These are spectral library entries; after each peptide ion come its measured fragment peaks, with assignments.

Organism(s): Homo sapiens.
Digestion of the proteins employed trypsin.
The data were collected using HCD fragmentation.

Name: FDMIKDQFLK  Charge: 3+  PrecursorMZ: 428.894
<pre>
- 93.071 ... 1%
- 98.985 ... 4%
- 103.055 ... 4%
- 104.053 ... 4% (imm. M)
- 120.081 ... 100% (imm. F)
- 129.103 ... 16% (y1-H2O)
- 130.087 ... 7% (y1-NH3)
- 136.076 ... 3%
- 147.113 ... 13% (y1)
- 171.077 ... 4%
- 172.116 ... 2%
- 175.120 ... 2%
- 191.118 ... 2%
- 199.181 ... 3%
- 208.954 ... 3%
- 217.098 ... 5%
- 217.137 ... 8%
- 219.081 ... 5% (int. DM-CO)
- 233.165 ... 2% (int. FL-CO)
- 235.108 ... 6% (a2)
- 242.186 ... 1% (y2-H2O)
- 244.093 ... 2% (int. DQ)
- 247.076 ... 4% (int. DM)
- 260.197 ... 5% (y2)
- 261.160 ... 2% (int. FL)
- 263.103 ... 4% (b2)
- 267.150 ... 7%
- 295.144 ... 3%
- 334.215 ... 4%
- 373.282 ... 7%
- 389.207 ... 2%
- 389.728 ... 2% (y6++)
- 391.161 ... 3% (int. DQF)
- 412.118 ... 5%
- 446.270 ... 3% (y7++)
- 511.791 ... 4% (y8++)
- 518.300 ... 1% (y4-NH3)
- 519.257 ... 1% (int. KDQF)
- 520.350 ... 8%
- 535.328 ... 2% (y4)
- 569.305 ... 5% (y9++)
- 603.277 ... 2%
- 631.322 ... 2%
- 632.334 ... 3%
- 650.352 ... 6% (y5)
- 778.448 ... 9% (y6)
- 891.533 ... 3% (y7)
</pre>
Assignment confidence: 0.99

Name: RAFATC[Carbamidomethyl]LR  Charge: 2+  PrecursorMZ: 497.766
<pre>
- 101.071 ... 12%
- 102.055 ... 10%
- 104.017 ... 3%
- 110.072 ... 21%
- 112.087 ... 20% (imm. R-NH3)
- 115.086 ... 12%
- 116.071 ... 4%
- 120.081 ... 21% (imm. F)
- 129.066 ... 3%
- 129.102 ... 65%
- 129.112 ... 3% (a1)
- 130.086 ... 15%
- 131.118 ... 4%
- 133.043 ... 20% (imm. C(cam))
- 136.075 ... 13%
- 140.082 ... 7%
- 141.102 ... 10%
- 147.113 ... 16%
- 156.113 ... 3%
- 157.108 ... 19% (y1-H2O)
- 158.092 ... 18% (y1-NH3)
- 159.113 ... 3%
- 168.113 ... 4%
- 169.097 ... 13%
- 173.128 ... 9%
- 175.119 ... 70% (y1)
- 183.125 ... 13%
- 201.123 ... 8%
- 211.118 ... 8% (b2-NH3)
- 215.139 ... 4%
- 240.134 ... 3%
- 242.149 ... 3%
- 265.148 ... 4% (b5-H2O++)
- 271.176 ... 10% (y2-NH3)
- 288.203 ... 3% (y2)
- 317.158 ... 4%
- 368.191 ... 3%
- 424.703 ... 3%
- 431.204 ... 3% (y3-NH3)
- 446.249 ... 7% (b4)
- 452.263 ... 6%
- 467.238 ... 4%
- 468.239 ... 4%
- 469.239 ... 19%
- 475.755 ... 9%
- 488.762 ... 7% (parent-H2O++)
- 489.252 ... 100% (parent-NH3++)
- 519.302 ... 3% (a5)
- 529.289 ... 9% (b5-H2O)
- 547.297 ... 10% (b5)
- 549.282 ... 3% (y4)
- 599.376 ... 4%
- 616.317 ... 12%
- 620.316 ... 14% (y5)
- 679.330 ... 9% (a6)
- 690.305 ... 6% (b6-NH3)
- 702.380 ... 3%
- 707.330 ... 25% (b6)
- 767.386 ... 29% (y6)
- 775.382 ... 8%
- 792.416 ... 28% (a7)
- 820.407 ... 10% (b7)
- 838.423 ... 35% (y7)
- 935.472 ... 16%
</pre>
Assignment confidence: 0.99